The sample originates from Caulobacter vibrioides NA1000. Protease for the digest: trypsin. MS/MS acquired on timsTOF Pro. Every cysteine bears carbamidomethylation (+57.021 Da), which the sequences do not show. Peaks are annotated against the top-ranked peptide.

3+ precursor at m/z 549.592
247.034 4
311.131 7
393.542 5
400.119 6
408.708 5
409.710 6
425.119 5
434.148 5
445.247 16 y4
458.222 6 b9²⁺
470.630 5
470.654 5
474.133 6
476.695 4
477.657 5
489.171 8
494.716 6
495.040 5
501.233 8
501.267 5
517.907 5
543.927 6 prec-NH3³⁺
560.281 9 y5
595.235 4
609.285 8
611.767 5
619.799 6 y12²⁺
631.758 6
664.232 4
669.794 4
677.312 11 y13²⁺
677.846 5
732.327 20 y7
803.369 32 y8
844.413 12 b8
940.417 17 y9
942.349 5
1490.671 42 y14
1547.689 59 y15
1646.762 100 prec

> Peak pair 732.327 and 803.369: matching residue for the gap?
Spacing 71.042 -> alanine (A), residue mass 71.037.

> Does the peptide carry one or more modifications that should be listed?
No, none.

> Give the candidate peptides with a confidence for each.
VGHDQGLHAGDDAAQR (confident)

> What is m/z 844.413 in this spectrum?
m/z 844.413 is due to b8, that is, the first 8 residues (VGHDQGLH), charge 1+.

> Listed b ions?
b8 and b9.